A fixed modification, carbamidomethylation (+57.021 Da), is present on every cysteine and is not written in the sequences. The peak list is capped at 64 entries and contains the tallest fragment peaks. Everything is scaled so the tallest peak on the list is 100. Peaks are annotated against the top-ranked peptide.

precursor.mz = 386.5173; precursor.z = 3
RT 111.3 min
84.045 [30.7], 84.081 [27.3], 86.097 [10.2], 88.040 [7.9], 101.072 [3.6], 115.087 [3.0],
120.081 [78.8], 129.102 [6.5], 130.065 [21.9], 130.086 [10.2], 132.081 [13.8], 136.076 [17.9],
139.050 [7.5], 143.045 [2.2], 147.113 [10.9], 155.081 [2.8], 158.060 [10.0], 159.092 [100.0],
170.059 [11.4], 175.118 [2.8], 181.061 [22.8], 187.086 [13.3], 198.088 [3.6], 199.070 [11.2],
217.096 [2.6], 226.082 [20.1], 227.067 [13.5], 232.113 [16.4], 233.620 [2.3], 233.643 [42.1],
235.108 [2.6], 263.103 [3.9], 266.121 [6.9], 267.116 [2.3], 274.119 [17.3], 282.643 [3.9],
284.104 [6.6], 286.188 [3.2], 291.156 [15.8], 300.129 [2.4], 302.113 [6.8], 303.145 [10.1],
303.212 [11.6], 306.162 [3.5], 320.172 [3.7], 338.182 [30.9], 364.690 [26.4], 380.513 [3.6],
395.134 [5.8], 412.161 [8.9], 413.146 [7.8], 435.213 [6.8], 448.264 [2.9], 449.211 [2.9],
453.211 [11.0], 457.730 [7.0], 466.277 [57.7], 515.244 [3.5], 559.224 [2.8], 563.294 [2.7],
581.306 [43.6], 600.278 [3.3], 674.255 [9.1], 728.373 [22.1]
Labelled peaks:
147.113	y1
303.212	y2
466.277	y3
233.643	y3++
581.306	y4
291.156	y4++
728.373	y5
364.690	y5++
457.730	y6++
515.244	y7++
129.102	y1-H2O
130.086	y1-NH3
286.188	y2-NH3
448.264	y3-H2O
563.294	y4-H2O
282.643	y4-NH3++
226.082	b2-H2O
227.067	b2-NH3
412.161	b3-H2O
413.146	b3-NH3
674.255	b5-H2O
101.072	a1
380.513	precursor-H2O+++
235.108	internal FD-CO
263.103	internal FD
274.119	internal DW-CO
302.113	internal DW
320.172	internal YR
84.045	imm Q-NH3
84.081	imm K-NH3
88.040	imm D
120.081	imm F
136.076	imm Y
159.092	imm W
Putative peptide: QDWFDYRK (99%)
PTMs: none
Elemental formula: C54H72N14O15
Monoisotopic mass: 1156.5302 Da
Precursor mass error: -0.1 ppm
Matched intensity: 71%
Bond coverage: 7 of 7
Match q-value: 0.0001
Residues whose order the peaks leave open: none

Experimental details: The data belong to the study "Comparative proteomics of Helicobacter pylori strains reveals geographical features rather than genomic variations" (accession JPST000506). The digesting enzyme was trypsin.